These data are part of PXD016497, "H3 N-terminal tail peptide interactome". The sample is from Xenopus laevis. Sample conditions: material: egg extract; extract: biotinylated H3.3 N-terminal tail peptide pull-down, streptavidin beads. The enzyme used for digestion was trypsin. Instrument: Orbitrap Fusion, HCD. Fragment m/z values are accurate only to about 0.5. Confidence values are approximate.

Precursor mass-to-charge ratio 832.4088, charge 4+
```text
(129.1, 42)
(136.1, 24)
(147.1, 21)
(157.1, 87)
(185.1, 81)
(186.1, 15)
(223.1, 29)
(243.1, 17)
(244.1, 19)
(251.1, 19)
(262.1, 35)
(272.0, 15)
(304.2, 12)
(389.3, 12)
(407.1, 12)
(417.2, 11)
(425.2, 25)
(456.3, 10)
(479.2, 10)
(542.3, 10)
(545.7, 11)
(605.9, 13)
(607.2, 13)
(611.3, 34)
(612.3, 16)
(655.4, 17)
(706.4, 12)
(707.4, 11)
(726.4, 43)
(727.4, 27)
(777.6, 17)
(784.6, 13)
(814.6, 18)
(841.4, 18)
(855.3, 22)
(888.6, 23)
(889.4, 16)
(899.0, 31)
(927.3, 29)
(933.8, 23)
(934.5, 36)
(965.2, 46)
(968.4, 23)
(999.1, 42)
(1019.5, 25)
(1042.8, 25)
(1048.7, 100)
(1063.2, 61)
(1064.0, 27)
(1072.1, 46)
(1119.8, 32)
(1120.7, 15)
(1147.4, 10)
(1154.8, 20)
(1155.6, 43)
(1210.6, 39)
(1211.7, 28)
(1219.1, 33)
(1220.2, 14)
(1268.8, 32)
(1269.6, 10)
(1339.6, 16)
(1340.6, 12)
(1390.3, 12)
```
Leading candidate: LASYLDKVQALEEANNDLENKIQ(deam)DWYDK - 90%
Modifications: deamidation on Q23 | Chemical formula: C147H224N36O52 | Calculated mass: 3325.5990 Da | Backbone bonds with an ion: 22 of 27 | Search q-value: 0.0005 | From protein: Keratin, type I cytoskeletal 9 (KRT9, P35527) | Location: 164-191 | Neutral mass: 3325.606 Da | Order not shown by the fragments: D6-K7, A14-N15, D17-L18, N20-K21
Identified fragments: 147.1 y1 | 262.1 y2 | 425.2 y3 | 611.3 y4 | 726.4 y5 | 855.3 y6 | 968.4 y7 | 1210.6 y9 | 605.9 y9^2 | 1339.6 y10 | 784.6 y12^2 | 841.4 y13^2 | 933.8 y15^2 | 1063.2 y17^2 | 1119.8 y18^2 | 1154.8 y19^2 | 1219.1 y20^2 | 1268.8 y21^2 | 1390.3 y23^2 | 927.3 y23^3 | 965.2 y24^3 | 1019.5 y25^3 | 1048.7 y26^3 | 1072.1 y27^3 | 185.1 b2 | 272.0 b3 | 545.7 b10^2 | 129.1 y1-18 | 417.2 b4-18 | 814.6 b15-18^2 | 157.1 a2 | 244.1 a3 or y2-18 | 136.1 immonium Y | 612.3 y4 13C | 1211.7 y9 13C | 1340.6 y10 13C